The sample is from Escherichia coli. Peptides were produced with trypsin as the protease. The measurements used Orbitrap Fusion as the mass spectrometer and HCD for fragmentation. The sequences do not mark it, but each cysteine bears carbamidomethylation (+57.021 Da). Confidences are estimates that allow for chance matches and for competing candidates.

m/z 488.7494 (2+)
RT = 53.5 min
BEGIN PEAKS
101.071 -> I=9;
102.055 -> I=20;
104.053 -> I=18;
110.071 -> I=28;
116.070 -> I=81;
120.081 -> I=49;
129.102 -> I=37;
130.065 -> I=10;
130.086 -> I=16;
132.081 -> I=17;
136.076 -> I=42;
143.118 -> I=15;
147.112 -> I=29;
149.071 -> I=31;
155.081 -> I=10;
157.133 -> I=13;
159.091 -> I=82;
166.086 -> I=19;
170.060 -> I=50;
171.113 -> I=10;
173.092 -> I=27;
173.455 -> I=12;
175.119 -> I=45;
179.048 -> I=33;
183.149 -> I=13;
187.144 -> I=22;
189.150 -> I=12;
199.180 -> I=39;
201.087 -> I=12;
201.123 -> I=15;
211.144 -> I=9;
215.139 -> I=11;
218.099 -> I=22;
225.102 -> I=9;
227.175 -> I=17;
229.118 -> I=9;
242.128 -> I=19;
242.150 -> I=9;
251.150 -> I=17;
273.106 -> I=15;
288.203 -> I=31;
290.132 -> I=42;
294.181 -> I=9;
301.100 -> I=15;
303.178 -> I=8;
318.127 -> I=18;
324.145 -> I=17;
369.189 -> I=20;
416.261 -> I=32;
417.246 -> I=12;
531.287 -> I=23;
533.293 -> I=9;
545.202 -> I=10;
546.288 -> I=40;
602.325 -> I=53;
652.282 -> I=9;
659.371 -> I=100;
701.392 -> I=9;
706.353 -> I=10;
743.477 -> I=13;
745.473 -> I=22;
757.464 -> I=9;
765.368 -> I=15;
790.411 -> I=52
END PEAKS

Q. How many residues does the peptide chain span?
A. 7 amino acid residues.

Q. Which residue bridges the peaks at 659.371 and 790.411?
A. The distance between the peaks is 131.040, which fits the residue mass of methionine (M), 131.040.

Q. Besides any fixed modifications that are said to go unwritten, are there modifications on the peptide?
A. No, nothing to report.

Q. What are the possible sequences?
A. WMIEELR [highly likely]

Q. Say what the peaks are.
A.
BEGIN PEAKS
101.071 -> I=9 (?);
102.055 -> I=20 (imm. E);
104.053 -> I=18 (imm. M);
110.071 -> I=28 (?);
116.070 -> I=81 (?);
120.081 -> I=49 (?);
129.102 -> I=37 (?);
130.065 -> I=10 (?);
130.086 -> I=16 (?);
132.081 -> I=17 (?);
136.076 -> I=42 (?);
143.118 -> I=15 (?);
147.112 -> I=29 (?);
149.071 -> I=31 (?);
155.081 -> I=10 (?);
157.133 -> I=13 (?);
159.091 -> I=82 (imm. W);
166.086 -> I=19 (?);
170.060 -> I=50 (?);
171.113 -> I=10 (?);
173.092 -> I=27 (?);
173.455 -> I=12 (?);
175.119 -> I=45 (y1);
179.048 -> I=33 (?);
183.149 -> I=13 (?);
187.144 -> I=22 (?);
189.150 -> I=12 (?);
199.180 -> I=39 (?);
201.087 -> I=12 (?);
201.123 -> I=15 (?);
211.144 -> I=9 (?);
215.139 -> I=11 (?);
218.099 -> I=22 (?);
225.102 -> I=9 (?);
227.175 -> I=17 (?);
229.118 -> I=9 (?);
242.128 -> I=19 (?);
242.150 -> I=9 (?);
251.150 -> I=17 (?);
273.106 -> I=15 (?);
288.203 -> I=31 (y2);
290.132 -> I=42 (a2);
294.181 -> I=9 (?);
301.100 -> I=15 (?);
303.178 -> I=8 (?);
318.127 -> I=18 (b2);
324.145 -> I=17 (?);
369.189 -> I=20 (?);
416.261 -> I=32 (?);
417.246 -> I=12 (y3);
531.287 -> I=23 (?);
533.293 -> I=9 (?);
545.202 -> I=10 (?);
546.288 -> I=40 (y4);
602.325 -> I=53 (?);
652.282 -> I=9 (?);
659.371 -> I=100 (y5);
701.392 -> I=9 (?);
706.353 -> I=10 (?);
743.477 -> I=13 (?);
745.473 -> I=22 (?);
757.464 -> I=9 (?);
765.368 -> I=15 (?);
790.411 -> I=52 (y6)
END PEAKS

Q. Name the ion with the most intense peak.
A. The identity of the m/z 659.371 peak is y5: the last 5 residues (IEELR), charge 1+.

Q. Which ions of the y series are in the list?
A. y1, y2, y3, y4, y5 and y6.

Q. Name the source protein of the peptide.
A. ATP-dependent RNA helicase HrpA (hrpA, P43329), residues 1266 to 1272.